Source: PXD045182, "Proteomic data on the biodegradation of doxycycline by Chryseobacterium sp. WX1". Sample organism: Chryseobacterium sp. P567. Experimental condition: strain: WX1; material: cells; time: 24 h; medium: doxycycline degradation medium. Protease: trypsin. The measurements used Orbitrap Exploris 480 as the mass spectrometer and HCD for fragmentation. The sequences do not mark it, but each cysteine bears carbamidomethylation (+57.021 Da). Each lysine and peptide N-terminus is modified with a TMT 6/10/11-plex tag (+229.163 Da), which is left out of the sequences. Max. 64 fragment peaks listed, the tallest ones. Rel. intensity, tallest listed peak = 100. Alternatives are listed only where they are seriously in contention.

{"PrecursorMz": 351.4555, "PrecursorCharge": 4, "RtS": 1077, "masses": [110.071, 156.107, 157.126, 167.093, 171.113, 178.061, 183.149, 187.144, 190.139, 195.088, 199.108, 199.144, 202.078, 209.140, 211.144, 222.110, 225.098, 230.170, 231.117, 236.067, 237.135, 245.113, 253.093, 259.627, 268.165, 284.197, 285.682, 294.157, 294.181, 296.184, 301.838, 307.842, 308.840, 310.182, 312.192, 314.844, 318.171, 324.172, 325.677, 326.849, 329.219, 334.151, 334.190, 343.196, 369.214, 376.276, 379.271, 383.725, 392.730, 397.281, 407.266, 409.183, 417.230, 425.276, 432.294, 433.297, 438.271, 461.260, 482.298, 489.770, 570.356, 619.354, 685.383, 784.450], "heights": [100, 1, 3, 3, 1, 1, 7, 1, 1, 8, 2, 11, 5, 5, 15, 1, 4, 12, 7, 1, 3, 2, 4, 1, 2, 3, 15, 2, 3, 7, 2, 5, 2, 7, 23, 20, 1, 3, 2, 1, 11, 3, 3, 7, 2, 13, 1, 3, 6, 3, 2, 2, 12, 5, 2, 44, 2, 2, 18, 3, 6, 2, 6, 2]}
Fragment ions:
376.276: y1 +K
433.297: y2 +G
570.356: y3 +H
285.682: y3++
685.383: y4 +D
343.196: y4++
784.450: y5 +V
392.730: y5++
334.190: y4-H2O++
383.725: y5-H2O++
167.093: internal-HG-CO
195.088: internal-HG
225.098: internal-DH-CO
253.093: internal-DH
409.183: internal-VDHG
110.071: H immonium
230.170: whole tag
Possible identities:
1. FELVDHGK (90%)
Calculated mass: 1401.8022 Da
From protein: Methionyl-tRNA formyltransferase (fmt, A0A411DK59)
Location: 256-263